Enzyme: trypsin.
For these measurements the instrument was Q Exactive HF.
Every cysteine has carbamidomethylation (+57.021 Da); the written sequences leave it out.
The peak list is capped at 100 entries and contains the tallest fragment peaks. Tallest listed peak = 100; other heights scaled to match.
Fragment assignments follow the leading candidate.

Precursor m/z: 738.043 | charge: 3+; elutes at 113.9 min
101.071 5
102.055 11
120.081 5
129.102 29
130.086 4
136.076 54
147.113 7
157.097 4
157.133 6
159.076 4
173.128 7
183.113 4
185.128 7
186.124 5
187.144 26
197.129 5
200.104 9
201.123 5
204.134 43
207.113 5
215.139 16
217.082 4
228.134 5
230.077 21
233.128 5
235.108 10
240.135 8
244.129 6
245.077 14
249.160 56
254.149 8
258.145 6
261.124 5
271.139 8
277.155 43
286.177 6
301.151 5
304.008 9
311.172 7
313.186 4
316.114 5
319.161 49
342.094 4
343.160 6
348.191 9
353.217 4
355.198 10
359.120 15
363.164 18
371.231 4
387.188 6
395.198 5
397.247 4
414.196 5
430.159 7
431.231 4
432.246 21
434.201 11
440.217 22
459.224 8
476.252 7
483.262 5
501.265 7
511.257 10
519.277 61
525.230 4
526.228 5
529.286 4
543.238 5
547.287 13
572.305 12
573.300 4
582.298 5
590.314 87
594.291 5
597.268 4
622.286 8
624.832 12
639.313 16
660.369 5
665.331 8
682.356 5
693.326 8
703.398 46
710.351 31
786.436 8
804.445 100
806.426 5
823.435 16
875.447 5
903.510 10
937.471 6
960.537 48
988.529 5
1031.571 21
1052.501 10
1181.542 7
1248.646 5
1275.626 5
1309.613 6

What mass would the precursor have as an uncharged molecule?
Using (m/z − 1.00728) × 3, the mass is 2211.107 Da.

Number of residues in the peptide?
Its length is 21 residues.

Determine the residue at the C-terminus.
Lysine (K).

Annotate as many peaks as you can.
imm(Q) at 101.07, imm(E) at 102.06, y1-H2O+ at 129.10, y1-NH3+ at 130.09, imm(Y) at 136.08, y1+ at 147.11, internal-GV at 157.10, internal-AI-CO at 157.13, internal-AS at 159.08, internal-VT-CO at 173.13, internal-VT-H2O at 183.11, internal-AI at 185.13, y2-H2O+ at 186.12, internal-TL-CO at 187.14, internal-TL-H2O at 197.13, internal-AQ at 200.10, internal-VT at 201.12, y2+ at 204.13, internal-YA-CO at 207.11, internal-TL at 215.14, internal-DE-CO at 217.08, internal-IN at 228.13, internal-ND at 230.08, internal-YA at 235.11, internal-GVT-H2O at 240.14, internal-DE at 245.08, a2+ at 249.16, internal-GVT at 258.15, internal-AQA at 271.14, b2+ at 277.16, internal-TLA at 286.18, y3-H2O+ at 301.15, internal-QAI at 313.19, internal-DEA at 316.11, y3+ at 319.16, internal-IND at 343.16, internal-LYA at 348.19, internal-NDE at 359.12, internal-YAQ at 363.16, internal-GVTL at 371.23, internal-ASID at 387.19, internal-AIND at 414.20, internal-NDEA at 430.16, y4+ at 432.25, internal-YAQA at 434.20, b3+ at 440.22, internal-LYAQ at 476.25, a4+ at 483.26, y5-H2O+ at 501.27, b4+ at 511.26, y5+ at 519.28, y6-H2O+ at 572.31, y6+ at 590.31, b5-NH3+ at 622.29, b5+ at 639.31, a6+ at 682.36, b6-NH3+ at 693.33, y7+ at 703.40, b6+ at 710.35, y8-H2O+ at 786.44, y8+ at 804.45, b7+ at 823.44, y9+ at 903.51, b8+ at 937.47, y10+ at 960.54, y11+ at 1031.57, b9+ at 1052.50, b10+ at 1181.54, b12+ at 1309.61

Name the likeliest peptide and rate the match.
YLYAQAINDEAGVTLASIDGK 99%

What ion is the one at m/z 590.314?
At m/z 590.314 the ion is y6+, which denotes the last 6 residues (ASIDGK), charge 1+.

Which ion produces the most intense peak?
The ion y8+ accounts for m/z 804.445: the last 8 residues (TLASIDGK), charge 1+.

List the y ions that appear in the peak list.
y1, y2, y3, y4, y5, y6, y7, y8, y9, y10 and y11.